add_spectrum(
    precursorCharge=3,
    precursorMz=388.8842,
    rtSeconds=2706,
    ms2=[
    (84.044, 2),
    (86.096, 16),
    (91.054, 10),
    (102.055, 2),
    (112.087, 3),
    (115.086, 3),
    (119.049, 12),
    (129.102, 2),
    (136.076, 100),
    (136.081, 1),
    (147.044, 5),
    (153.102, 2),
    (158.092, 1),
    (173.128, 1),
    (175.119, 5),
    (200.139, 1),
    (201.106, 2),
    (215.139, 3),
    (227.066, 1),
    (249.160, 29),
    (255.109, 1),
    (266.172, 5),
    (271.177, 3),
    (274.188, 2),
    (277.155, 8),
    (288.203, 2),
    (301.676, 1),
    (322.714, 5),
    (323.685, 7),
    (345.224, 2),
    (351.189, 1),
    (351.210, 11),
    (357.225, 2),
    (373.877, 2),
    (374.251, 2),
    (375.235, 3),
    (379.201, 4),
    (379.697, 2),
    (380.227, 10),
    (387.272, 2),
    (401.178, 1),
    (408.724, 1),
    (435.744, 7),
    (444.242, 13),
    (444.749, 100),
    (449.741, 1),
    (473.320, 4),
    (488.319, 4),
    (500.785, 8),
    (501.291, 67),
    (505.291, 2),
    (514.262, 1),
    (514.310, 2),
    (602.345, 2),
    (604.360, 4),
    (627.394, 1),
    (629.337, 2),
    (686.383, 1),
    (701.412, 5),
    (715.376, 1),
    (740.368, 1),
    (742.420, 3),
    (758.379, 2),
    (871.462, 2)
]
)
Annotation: 288.203 [y2 +RL], 387.272 [y3 +V], 488.319 [y4 +T], 322.714 [y5^2 +R], 380.227 [y6^2 +D], 444.749 [y7^2 +E], 501.291 [y8^2 +L], 277.155 [b2 +YL], 271.177 [y2-17], 627.394 [y5-17], 742.420 [y6-17], 871.462 [y7-17], 435.744 [y7-18^2], 249.160 [a2], 357.225 [int(RTV)], 401.178 [int(EDR)], 514.262 [int(LEDR)], 84.044 [Imm-E-18], 86.096 [Imm-L/I], 102.055 [Imm-E], 112.087 [Imm-R-17], 136.076 [Imm-Y]
Assignment: YLEDRTVRL (confidence 99%)
Modifications: none; Explained intensity: 72%; Observed mass: 1163.631 Da
Another precursor seems to contribute: YLADPMKARV (3+), giving 274.188 [y2], 345.224 [y3], 473.320 [y4], 604.360 [y5], 701.412 [y6]

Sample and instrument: Sample organism: Homo sapiens. The analysis was done without digesting the sample with a protease. Instrument: Orbitrap Fusion (fragmentation by HCD).